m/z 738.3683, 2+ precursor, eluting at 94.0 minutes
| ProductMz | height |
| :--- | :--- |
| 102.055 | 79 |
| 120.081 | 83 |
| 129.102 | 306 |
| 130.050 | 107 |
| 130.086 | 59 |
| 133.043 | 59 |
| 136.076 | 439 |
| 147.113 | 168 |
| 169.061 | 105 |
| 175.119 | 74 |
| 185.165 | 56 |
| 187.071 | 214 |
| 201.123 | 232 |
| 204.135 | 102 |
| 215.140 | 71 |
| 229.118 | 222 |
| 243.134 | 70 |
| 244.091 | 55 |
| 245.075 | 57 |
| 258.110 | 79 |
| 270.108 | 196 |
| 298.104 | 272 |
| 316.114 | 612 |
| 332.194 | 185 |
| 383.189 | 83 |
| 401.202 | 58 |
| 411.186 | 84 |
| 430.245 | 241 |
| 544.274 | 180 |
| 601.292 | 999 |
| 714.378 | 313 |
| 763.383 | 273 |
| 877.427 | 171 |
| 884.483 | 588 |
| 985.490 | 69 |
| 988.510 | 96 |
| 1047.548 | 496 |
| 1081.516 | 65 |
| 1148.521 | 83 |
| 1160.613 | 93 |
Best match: EGEIYGLIGPN(+0.98)GAGK (90%)
Mods: deamidation on N11
Molecular formula: C65H102N16O23
Calculated monoisotopic mass: 1474.7304 Da
Intensity explained: 72%
Residues whose order the peaks leave open: E1-G2, G6-L7, P10-N11, G12-A13
Assigned peaks:
- a1, 102.055
- y1-H2O, 129.102
- y1-NH3, 130.086
- imm(Y), 136.076
- y1, 147.113
- b2-H2O, 169.061
- b2, 187.071
- y2, 204.135
- internal EI-CO, 215.140
- internal EI, 243.134
- internal N(+0.98)GA, 244.091
- internal GPN(+0.98), 270.108
- b3-H2O, 298.104
- b3, 316.114
- y4, 332.194
- b4-H2O, 411.186
- y6, 544.274
- y7, 601.292
- y8, 714.378
- y10, 884.483
- y11, 1047.548

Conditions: For digestion, trypsin was used. Instrument: Q Exactive HF (fragmentation by HCD).